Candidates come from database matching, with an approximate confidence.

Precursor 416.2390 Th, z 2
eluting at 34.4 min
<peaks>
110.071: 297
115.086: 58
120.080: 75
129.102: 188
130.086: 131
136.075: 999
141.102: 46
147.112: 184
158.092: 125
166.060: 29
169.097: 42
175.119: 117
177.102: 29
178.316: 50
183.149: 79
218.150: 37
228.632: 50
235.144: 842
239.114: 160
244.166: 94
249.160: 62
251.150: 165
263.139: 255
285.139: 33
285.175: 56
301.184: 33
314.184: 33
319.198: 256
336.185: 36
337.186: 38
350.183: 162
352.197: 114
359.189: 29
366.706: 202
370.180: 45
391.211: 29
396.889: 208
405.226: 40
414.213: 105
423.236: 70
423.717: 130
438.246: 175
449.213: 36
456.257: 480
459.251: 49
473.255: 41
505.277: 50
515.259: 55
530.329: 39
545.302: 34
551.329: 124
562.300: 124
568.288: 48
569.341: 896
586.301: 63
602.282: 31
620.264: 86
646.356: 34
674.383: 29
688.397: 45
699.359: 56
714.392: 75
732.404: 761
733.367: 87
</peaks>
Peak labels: 147.112 is y1+ +K, 218.150 is y2+ +A, 319.198 is y3+ +T, 456.257 is y4+ +H, 228.632 is y4++, 569.341 is y5+ +I, 285.175 is y5++, 732.404 is y6+ +Y, 366.706 is y6++, 263.139 is b2+ +VY, 129.102 is y1-H2O+, 130.086 is y1-NH3+, 301.184 is y3-H2O+, 438.246 is y4-H2O+, 551.329 is y5-H2O+, 714.392 is y6-H2O+, 235.144 is a2+, 239.114 is HT internal, 251.150 is IH internal, 352.197 is IHT internal, 414.213 is YIH internal, 423.236 is IHTA internal, 515.259 is YIHT internal, 110.071 is imm H, 136.075 is imm Y
ID: VYIHTAK (confidence 0.99)
Molecular formula: C39H62N10O10
Theoretical neutral mass: 830.4650 Da
Error: -1.9 ppm
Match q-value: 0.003
Peptide ends: one end was not made by the enzyme
Residues the ladder does not order: none

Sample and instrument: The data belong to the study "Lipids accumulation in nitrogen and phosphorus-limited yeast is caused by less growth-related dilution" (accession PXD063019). Species in the dataset: Yarrowia lipolytica and Rhodotorula toruloides. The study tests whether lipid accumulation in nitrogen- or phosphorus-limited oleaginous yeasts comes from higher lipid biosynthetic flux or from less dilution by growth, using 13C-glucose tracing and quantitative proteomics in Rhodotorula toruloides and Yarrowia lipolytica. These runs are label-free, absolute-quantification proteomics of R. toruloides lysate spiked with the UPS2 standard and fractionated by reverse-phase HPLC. The sample: strain: IFO0880; material: cells; method: label-free data-dependent acquisition, Orbitrap Fusion Lumos. The protease used was trypsin. Fragmentation technique: HCD.